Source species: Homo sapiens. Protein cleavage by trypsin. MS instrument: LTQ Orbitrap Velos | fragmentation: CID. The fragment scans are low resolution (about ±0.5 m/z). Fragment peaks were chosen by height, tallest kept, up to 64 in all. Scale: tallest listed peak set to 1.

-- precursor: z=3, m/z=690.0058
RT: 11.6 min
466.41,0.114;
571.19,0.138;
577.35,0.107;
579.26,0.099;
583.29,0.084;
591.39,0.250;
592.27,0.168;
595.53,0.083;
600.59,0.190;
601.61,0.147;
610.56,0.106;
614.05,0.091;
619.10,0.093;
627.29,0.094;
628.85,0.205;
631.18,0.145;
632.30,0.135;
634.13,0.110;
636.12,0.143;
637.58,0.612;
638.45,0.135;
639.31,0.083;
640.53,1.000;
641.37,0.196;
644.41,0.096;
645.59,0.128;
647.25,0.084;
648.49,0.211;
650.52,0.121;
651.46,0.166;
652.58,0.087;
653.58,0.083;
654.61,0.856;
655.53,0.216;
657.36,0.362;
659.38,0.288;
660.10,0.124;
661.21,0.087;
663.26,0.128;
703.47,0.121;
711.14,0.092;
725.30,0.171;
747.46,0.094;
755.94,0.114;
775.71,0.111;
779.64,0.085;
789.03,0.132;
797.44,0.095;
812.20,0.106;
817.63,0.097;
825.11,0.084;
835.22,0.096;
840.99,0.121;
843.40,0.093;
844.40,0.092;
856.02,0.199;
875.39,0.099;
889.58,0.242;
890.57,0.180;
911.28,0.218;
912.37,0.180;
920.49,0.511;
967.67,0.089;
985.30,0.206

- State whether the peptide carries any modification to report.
  Yes. Modification entry: a heavy SILAC label on R7, carbamidomethylation on C8, a heavy SILAC label on K15 and a heavy SILAC label on K16.

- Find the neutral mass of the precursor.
  Neutral mass: 2066.996 Da; formula: (m/z − 1.00728) × 3.

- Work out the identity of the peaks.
  579.26 [y9^2], 856.02 [y13^2], 920.49 [y14^2], 657.36 [y15^3], 725.30 [b11^2], 825.11 [b13^2], 889.58 [b14^2]

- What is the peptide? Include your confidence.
  1. VEEEEER(+10)C(cam)QHLQAEK(+8)K(+8) (confidence 99%)

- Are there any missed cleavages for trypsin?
  It has none.

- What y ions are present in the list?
  y9, y13, y14 and y15.

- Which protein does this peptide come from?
  Myosin-9 (MYH9, P35579), residues 924 to 939.